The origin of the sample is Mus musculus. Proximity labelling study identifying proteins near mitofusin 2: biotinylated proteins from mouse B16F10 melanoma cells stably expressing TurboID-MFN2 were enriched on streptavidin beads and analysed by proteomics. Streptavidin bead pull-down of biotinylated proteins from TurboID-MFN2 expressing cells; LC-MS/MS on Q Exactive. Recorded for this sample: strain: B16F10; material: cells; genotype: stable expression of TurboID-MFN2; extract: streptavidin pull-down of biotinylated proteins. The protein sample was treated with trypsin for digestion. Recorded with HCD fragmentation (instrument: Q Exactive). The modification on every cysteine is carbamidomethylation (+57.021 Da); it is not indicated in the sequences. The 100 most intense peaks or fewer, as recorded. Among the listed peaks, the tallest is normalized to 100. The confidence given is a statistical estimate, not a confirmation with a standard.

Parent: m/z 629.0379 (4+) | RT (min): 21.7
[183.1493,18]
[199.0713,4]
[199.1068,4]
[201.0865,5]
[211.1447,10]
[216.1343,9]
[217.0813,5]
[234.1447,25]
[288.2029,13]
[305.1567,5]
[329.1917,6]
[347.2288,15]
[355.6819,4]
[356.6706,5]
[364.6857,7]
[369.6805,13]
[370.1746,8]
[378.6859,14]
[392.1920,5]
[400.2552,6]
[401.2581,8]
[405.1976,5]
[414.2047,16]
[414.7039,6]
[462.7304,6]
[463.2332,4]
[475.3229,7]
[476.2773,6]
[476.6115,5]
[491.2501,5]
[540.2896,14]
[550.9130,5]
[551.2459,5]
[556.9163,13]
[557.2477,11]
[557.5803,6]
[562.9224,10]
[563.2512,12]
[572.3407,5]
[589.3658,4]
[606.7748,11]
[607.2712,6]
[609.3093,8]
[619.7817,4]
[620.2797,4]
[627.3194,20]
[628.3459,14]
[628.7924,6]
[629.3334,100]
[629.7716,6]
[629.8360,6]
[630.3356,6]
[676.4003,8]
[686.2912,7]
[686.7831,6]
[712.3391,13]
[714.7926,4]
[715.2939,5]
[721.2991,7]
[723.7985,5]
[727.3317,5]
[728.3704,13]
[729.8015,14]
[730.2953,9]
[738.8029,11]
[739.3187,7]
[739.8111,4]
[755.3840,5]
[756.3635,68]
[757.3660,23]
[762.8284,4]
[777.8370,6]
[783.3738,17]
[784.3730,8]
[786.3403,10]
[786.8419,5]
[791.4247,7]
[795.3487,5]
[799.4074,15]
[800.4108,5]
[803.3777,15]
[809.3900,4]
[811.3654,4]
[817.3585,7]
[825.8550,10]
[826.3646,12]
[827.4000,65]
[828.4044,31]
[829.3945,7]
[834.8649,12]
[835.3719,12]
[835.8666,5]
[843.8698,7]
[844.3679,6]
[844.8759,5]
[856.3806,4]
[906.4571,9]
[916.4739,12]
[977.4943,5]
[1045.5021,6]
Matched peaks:
* 234.1447 = y2 +SK
* 347.2288 = y3 +L
* 475.3229 = y4 +K
* 589.3658 = y5 +N
* 676.4003 = y6 +S
* 791.4247 = y7 +D
* 906.4571 = y8 +D
* 977.4943 = y9 +A
* 738.8029 = y14++
* 795.3487 = y15++ +L
* 843.8698 = y16++ +P
* 562.9224 = y16+++
* 329.1917 = b3 +TAR
* 540.2896 = b5 +PN
* 627.3194 = b6 +S
* 756.3635 = b7 +E
* 378.6859 = b7++
* 827.4000 = b8 +A
* 414.2047 = b8++
* 462.7304 = b9++ +P
* 216.1343 = y2-H2O
* 572.3407 = y5-NH3
* 686.2912 = y13-H2O++
* 686.7831 = y13-NH3++
* 729.8015 = y14-H2O++
* 786.3403 = y15-H2O++
* 834.8649 = y16-H2O++
* 609.3093 = b6-H2O
* 305.1567 = b6-H2O++
* 369.6805 = b7-H2O++
* 370.1746 = b7-NH3++
* 809.3900 = b8-H2O
* 405.1976 = b8-H2O++
* 728.3704 = a7
* 799.4074 = a8
* 183.1493 = int(PL-CO)
* 199.0713 = int(SE-H2O)
* 201.0865 = int(EA)
* 211.1447 = int(PL)
* 217.0813 = int(SE)
* 414.7039 = b8++ isotope
* 463.2332 = b9++ isotope
* 757.3660 = b7 isotope
* 786.8419 = y15-H2O++ isotope
* 800.4108 = a8 isotope
* 828.4044 = b8 isotope
* 835.3719 = y16-H2O++ isotope
* 835.8666 = y16-H2O++ 2nd isotope
* 844.3679 = y16++ isotope
* 844.8759 = y16++ 2nd isotope
Candidate: TARPNSEAPLSGSEDADDSNKLSK, carrying an aluminium ion in place of three protons (+23.958 Da) at an undetermined site
Estimated probability: 0.90
Source protein: Eukaryotic translation initiation factor 5B (Eif5b, Q05D44)
Residues: 127-150
Protein's organism: Mus musculus